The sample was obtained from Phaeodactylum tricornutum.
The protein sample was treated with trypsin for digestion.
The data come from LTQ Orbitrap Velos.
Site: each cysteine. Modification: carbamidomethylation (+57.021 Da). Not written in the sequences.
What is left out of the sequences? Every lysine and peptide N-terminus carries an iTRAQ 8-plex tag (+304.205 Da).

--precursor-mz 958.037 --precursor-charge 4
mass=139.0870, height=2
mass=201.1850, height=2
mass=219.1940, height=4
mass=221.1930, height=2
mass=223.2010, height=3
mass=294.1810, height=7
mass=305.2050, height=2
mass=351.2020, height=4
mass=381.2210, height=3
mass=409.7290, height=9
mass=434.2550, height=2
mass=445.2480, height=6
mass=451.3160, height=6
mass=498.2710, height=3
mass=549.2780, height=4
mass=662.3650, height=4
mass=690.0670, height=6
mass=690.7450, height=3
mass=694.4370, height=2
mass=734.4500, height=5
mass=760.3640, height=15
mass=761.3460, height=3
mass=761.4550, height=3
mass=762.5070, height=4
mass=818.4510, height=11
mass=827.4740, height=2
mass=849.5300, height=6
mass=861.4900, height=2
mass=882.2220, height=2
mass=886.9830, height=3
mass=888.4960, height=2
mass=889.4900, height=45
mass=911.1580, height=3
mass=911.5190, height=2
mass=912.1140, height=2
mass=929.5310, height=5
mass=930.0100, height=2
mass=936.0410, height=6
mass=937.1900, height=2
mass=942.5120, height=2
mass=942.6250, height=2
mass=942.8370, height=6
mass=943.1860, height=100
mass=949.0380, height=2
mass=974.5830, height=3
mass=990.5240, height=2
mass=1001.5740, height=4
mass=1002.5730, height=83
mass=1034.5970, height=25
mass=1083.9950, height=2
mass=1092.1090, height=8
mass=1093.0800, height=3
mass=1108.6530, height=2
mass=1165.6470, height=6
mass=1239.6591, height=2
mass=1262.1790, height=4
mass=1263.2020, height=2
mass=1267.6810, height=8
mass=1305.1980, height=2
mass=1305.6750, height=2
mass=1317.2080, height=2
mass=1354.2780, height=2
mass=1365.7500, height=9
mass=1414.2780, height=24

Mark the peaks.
[(294.1810, "internal PPV"), (351.2020, "internal PPVG"), (434.2550, "b(1)"), (451.3160, "y(1)"), (498.2710, "internal PPVGF"), (549.2780, "b(2)"), (662.3650, "b(3)"), (690.0670, "y(14)^3"), (734.4500, "y(8)^2"), (762.5070, "y(4)"), (818.4510, "b(5)"), (827.4740, "y(10)^2"), (849.5300, "y(5)"), (861.4900, "a(6)"), (889.4900, "b(6)"), (929.5310, "y(12)^2"), (943.1860, "y(21)^3"), (974.5830, "a(7)"), (1002.5730, "b(7)"), (1034.5970, "y(14)^2"), (1092.1090, "y(15)^2"), (1165.6470, "y(16)^2"), (1267.6810, "y(18)^2"), (1317.2080, "y(19)^2"), (1365.7500, "y(20)^2"), (1414.2780, "y(21)^2")]

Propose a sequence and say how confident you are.
EDLVGAIPPVGFFDPLGFADKADSPTLK
Probability correct: 99%

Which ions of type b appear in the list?
b1, b2, b3, b5, b6 and b7.

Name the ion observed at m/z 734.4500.
The ion observed at m/z 734.4500 is y(8)^2. It represents the last 8 residues (KADSPTLK), charge 2+.

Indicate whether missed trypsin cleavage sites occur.
The sequence shows 1: after K21.